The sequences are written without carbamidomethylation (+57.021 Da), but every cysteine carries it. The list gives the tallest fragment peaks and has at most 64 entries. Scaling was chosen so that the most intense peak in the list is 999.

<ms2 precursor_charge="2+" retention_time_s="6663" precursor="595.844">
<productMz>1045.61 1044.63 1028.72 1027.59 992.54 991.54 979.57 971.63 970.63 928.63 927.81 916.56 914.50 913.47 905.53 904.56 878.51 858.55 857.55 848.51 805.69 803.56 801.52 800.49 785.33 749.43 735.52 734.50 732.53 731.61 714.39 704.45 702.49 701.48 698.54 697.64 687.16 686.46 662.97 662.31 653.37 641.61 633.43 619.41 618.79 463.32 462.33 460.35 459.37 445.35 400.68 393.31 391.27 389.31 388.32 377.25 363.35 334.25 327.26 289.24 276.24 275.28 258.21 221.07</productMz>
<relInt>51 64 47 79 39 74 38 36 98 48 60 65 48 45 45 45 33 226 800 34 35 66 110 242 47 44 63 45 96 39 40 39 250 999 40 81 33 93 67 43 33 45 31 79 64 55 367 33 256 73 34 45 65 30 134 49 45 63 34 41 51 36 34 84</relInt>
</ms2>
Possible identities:
1. YGLGVELALQK, probability 99%
Monoisotopic mass: 1189.6707 Da
Share of listed intensity explained: 71%
Backbone bonds with an ion: 9 of 10
Organism: Bdellovibrio bacteriovorus
Order not fixed by the main ion series: Y1-G2
Matched peaks: b2 221.07 | y2-17 258.21 | y2 275.28 | b3 334.25 | a4 363.35 | y3 388.32 | y3 iso1 389.31 | b4 391.27 | y4 459.37 | y4 iso1 460.35 | a5 462.33 | b6 619.41 | y6 701.48 | y6 iso1 702.49 | a7 704.45 | b7-18 714.39 | b7 732.53 | y7 800.49 | y7 iso1 801.52 | b8 803.56 | y8 857.55 | y8 iso1 858.55 | b9 916.56 | y9 970.63 | y9 iso1 971.63 | b10 1044.63 | b10 iso1 1045.61

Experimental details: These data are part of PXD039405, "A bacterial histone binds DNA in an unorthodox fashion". Sample conditions: organism: Bdellovibrio bacteriovorus; material: cells; extract: sucrose gradient top fraction (soluble cytosolic proteins); method: LTQ Orbitrap Velos, CID, 120 min stepped gradient. Digest: trypsin. Fragmentation was done with CID. Fragment tolerance: 0.5 m/z.